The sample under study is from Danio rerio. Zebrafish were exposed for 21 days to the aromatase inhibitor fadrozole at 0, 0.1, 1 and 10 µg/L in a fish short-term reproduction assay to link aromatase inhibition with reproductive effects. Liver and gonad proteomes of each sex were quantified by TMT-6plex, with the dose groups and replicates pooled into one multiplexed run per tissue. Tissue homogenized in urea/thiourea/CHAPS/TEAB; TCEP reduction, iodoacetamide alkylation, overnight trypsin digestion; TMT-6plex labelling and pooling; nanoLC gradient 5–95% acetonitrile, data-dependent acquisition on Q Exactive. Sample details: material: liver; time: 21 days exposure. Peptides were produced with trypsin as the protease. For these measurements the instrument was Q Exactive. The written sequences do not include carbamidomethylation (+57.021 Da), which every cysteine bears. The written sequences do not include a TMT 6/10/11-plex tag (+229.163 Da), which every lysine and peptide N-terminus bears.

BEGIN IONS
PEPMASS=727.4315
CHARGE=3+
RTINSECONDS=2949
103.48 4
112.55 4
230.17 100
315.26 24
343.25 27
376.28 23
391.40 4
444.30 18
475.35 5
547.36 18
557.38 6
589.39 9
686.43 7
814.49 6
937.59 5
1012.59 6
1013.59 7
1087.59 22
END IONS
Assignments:
tag ion	230.17
a1	315.26
b1	343.25
y1	376.28
b2	444.30
y2	475.35
y5++	547.36
b3	557.38
y3	589.39
b4	686.43
b5	814.49
b8	1087.59
Peptide call: ITLEQTGDKFNVK (confidence 99%)
Precursor error: -4.3 ppm; Explained intensity: 89%; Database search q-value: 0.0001; Protein match: Fatty acid-binding protein, intestinal (fabp2, Q8AX65); Position in protein: 39-51; Protein's organism: Danio rerio; Observed mass: 2179.273 Da